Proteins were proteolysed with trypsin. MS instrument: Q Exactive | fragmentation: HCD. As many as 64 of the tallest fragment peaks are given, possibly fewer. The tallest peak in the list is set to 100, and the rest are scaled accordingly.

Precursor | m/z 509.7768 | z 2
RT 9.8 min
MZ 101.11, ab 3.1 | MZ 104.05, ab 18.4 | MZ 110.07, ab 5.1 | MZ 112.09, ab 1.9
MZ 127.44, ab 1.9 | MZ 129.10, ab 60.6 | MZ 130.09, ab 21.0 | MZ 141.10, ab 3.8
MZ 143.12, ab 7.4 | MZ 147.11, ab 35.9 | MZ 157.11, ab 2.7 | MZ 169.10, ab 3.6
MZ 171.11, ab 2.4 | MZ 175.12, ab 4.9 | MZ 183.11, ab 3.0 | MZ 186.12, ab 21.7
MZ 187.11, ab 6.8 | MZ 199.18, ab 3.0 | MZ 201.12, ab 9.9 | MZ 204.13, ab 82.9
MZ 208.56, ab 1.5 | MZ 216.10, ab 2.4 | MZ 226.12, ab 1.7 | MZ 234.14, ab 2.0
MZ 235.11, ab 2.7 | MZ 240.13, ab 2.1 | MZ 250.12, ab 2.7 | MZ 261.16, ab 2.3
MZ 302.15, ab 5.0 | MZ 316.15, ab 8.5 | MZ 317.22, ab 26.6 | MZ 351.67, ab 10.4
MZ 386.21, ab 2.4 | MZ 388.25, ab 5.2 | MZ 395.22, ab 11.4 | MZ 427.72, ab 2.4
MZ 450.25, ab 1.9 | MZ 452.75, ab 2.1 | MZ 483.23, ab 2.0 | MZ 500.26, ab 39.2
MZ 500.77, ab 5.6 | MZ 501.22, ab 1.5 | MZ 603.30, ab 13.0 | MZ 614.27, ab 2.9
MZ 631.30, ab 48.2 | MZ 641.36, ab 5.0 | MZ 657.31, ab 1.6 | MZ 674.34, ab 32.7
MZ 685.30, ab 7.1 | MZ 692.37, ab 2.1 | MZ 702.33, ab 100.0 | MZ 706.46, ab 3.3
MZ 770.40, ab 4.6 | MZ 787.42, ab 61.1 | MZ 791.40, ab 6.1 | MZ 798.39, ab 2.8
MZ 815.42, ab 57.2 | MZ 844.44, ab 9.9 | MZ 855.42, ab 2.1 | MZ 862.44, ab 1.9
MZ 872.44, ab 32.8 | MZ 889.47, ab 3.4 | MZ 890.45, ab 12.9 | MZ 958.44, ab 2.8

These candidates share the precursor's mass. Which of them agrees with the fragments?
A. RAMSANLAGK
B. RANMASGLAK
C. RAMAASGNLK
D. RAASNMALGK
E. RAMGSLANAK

Candidate D, RAASNMALGK. Looking at matched b and y ions, we get 9 for A, 7 for B, 4 for C, 14 for D and 4 for E.

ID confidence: near certain, 99%
What each peak is: imm(K) 101.11, imm(M) 104.05, imm(R-NH3) 112.09, y1-H2O 129.10, y1-NH3 130.09, int LG-CO 143.12, y1 147.11, int LG 171.11, y2-H2O 186.12, y2-NH3 187.11, y2 204.13, b6++ 316.15, y3 317.22, b7++ 351.67, b4 386.21, y4 388.25, b9-H2O++ 427.72, b5-NH3 483.23, b5 500.26, p-H2O++ 500.77, a6 603.30, b6-NH3 614.27, b6 631.30, a7 674.34, b7-NH3 685.30, b7 702.33, a8 787.42, y8 791.40, b8-NH3 798.39, b8 815.42, a9 844.44, b9-NH3 855.42, y9 862.44, b9 872.44